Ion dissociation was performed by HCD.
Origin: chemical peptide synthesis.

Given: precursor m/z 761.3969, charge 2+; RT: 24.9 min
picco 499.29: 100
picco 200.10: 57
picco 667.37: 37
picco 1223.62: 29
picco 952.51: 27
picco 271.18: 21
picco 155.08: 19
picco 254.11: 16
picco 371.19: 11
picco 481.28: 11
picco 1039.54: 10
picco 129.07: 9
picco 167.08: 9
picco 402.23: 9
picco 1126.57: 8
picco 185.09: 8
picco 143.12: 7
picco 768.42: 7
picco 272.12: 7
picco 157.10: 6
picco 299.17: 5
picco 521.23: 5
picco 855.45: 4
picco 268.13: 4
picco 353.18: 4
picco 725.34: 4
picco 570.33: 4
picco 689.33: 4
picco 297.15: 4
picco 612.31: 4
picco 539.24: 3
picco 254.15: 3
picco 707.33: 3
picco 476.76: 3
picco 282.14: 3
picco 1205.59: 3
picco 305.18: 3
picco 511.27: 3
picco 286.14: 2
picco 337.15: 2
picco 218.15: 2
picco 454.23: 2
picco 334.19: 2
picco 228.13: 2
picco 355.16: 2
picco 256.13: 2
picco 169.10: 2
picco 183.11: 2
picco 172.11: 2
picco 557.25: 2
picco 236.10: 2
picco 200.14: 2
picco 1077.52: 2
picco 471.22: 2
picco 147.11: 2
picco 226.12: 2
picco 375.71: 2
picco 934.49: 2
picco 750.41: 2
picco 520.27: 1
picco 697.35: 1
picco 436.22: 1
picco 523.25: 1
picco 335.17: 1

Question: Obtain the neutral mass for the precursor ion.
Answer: By the relation M = (m/z − 1.00728) × 2, M is 1520.779 Da.

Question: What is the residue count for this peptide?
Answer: The peptide is 17 residues long.

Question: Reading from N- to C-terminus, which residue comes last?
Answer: Lysine (K).

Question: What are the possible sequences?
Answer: AGAVPSSPSTPAPPSAK 0.99

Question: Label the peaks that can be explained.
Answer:
129.07: b2
147.11: y1
157.10: internal-PS-CO
167.08: internal-PS-H2O
169.10: internal-PA
172.11: a3
185.09: internal-PS
200.10: b3
200.14: y2-H2O
218.15: y2
228.13: internal-GAV
254.11: internal-PSS-H2O
256.13: internal-PSA
268.13: internal-PST-H2O
271.18: a4
272.12: internal-PSS
282.14: internal-PPS
286.14: internal-PST
299.17: b4
305.18: y3
353.18: internal-APPS
371.19: internal-VPSS
375.71: y8-H2O++
402.23: y4
454.23: internal-PSTPA
476.76: y10++
481.28: y5-H2O
499.29: y5
511.27: y11-H2O++
520.27: y11++
557.25: internal-PSSPST
570.33: y6
612.31: y13++
667.37: y7
750.41: y8-H2O
768.42: y8
855.45: y9
934.49: y10-H2O
952.51: y10
1039.54: y11
1126.57: y12
1223.62: y13

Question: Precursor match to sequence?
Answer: The mass error is -2.8 ppm, as the calculated m/z is 761.3990.